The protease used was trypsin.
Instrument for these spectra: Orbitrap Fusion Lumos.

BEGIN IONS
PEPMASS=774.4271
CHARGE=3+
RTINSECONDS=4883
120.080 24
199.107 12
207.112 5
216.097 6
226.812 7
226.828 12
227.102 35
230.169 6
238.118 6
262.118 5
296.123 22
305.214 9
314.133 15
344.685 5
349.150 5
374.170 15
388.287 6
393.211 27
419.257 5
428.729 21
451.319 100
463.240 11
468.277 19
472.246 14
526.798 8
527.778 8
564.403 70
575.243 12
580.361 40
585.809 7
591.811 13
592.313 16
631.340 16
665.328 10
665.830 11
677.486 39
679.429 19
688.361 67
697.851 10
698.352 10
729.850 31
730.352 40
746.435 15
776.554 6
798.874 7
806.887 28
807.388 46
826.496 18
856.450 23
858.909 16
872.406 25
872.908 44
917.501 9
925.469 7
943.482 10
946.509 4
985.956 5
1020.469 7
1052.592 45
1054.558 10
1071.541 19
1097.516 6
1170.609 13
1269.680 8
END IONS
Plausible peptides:
- [+304.2071]-YYGPASQVVPEFVEK[+304.2071] - 99%
Precursor mass error: -0.2 ppm | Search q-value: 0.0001 | Observed mass: 2320.259 Da | Order not shown by the fragments: P4-A5, P10-E11
Peaks accounted for:
451.32	y1
580.36	y2
679.43	y3
826.50	y4
1052.59	y6
526.80	y6++
468.28	b1
631.34	b2
688.36	b3
856.45	b5
943.48	b6
1071.54	b7
1170.61	b8
1269.68	b9
925.47	b6-H2O
374.17	internal-PEF
120.08	imm. F
305.21	whole tag
Another precursor seems to contribute: [+304.2071]-NIVDGNHQM[+15.9949]EPGMPESFNVLLK[+304.2071] [z=4] - y2 564.40, y3 677.49, b4 746.44, y4 776.55, b6 917.50, b7 1054.56